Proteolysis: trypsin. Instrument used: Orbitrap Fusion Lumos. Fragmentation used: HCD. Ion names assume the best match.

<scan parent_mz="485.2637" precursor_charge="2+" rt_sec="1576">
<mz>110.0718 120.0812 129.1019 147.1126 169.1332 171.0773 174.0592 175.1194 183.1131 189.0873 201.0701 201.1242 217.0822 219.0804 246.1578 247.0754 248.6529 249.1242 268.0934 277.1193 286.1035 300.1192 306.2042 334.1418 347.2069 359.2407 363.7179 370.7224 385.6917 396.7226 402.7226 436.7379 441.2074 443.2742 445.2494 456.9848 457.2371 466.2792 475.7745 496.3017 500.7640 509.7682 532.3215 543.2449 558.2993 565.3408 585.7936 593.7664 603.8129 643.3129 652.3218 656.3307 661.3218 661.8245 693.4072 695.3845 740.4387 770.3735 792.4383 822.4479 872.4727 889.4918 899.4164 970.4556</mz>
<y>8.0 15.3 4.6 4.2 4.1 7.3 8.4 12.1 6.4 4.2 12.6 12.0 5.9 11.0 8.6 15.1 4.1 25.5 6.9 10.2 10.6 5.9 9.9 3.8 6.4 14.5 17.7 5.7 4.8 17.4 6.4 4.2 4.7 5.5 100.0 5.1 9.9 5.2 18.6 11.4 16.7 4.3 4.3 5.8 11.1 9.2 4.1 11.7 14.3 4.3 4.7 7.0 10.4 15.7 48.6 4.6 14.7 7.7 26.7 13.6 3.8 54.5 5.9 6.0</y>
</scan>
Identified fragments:
  120.0812 imm. F
  129.1019 y1-18
  147.1126 y1
  249.1242 a2
  277.1193 b2
  334.1418 b3
  347.2069 y6^2+
  402.7226 y7-18^2+
  466.2792 y3
  693.4072 y6
  822.4479 y7
Putative peptide: FEGAVYRK
Match confidence: 0.99
Not ruled out: none found
Molecular formula: C45H68N12O12
Explained intensity: 19%
Backbone bonds with an ion: 5 of 7
Order not shown by the fragments: A4-V5, Y6-R7
Likely co-fragmented peptide: DGTRKPVTDAENC[Carbamidomethyl]HLAR, charge 4, m/z 485.74; its peaks: y1 175.1194, y2 246.1578, y3 359.2407, y4 496.3017, b5 558.2993, y5 656.3307, y6 770.3735, y7 899.4164, y8 970.4556